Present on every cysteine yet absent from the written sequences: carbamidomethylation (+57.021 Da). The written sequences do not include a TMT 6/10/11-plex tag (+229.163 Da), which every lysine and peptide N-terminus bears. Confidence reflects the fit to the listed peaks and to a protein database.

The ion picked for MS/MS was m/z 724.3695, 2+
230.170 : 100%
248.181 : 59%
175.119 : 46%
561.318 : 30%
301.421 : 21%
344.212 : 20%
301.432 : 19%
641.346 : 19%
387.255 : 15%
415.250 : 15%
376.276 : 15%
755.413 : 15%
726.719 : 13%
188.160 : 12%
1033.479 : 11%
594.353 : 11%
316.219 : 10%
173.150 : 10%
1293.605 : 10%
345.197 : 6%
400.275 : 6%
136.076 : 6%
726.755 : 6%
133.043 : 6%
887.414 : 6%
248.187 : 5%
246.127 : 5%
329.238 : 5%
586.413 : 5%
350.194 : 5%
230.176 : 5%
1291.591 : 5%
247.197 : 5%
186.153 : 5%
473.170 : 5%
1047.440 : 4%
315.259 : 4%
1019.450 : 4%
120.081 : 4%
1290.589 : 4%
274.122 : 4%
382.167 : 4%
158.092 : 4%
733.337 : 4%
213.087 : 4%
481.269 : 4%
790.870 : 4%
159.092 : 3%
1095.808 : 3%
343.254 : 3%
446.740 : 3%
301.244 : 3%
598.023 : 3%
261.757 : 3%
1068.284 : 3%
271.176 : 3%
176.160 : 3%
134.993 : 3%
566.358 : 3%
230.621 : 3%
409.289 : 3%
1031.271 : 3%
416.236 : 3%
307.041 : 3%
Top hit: NAPEMDCLIR
Chance of being right: 0.99
Lower-ranked matches: none in contention
Mods: only the fixed ones
Molecular formula: C57[13C]4H103N16[15N]O19S2
Explained intensity: 47%
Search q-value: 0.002
From protein: Protein TASOR (Tasor, Q69ZR9)
Taxon: Mus musculus
Measured neutral mass: 1446.724 Da
Fragment annotation: {"immonium C(cam)": 133.043, "y1-NH3": 158.092, "y1": 175.119, "cleaved tag": 230.170, "y2-NH3": 271.176, "a1": 316.219, "b1": 344.212, "a2": 387.255, "b2": 415.250, "int(PEMD)": 473.170, "y4": 561.318, "b4": 641.346, "b6": 887.414, "a7": 1019.450, "y8": 1033.479, "b7": 1047.440}

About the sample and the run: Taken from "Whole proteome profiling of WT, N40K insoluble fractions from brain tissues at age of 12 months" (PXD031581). In terms of species, the sample is from Mus musculus. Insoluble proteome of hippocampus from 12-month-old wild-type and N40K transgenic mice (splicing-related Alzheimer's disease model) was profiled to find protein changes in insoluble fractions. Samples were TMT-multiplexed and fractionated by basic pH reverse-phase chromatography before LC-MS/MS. Conditions of this sample: run type: fraction series; material: hippocampus; time: 12 months of age; extract: RIPA-insoluble fraction (8 M urea, 2% SDS); tmt mix: wild type and N40K transgenic; fraction: 33. Digestion enzyme: trypsin. Fragment spectra were generated by HCD and measured on Q Exactive HF.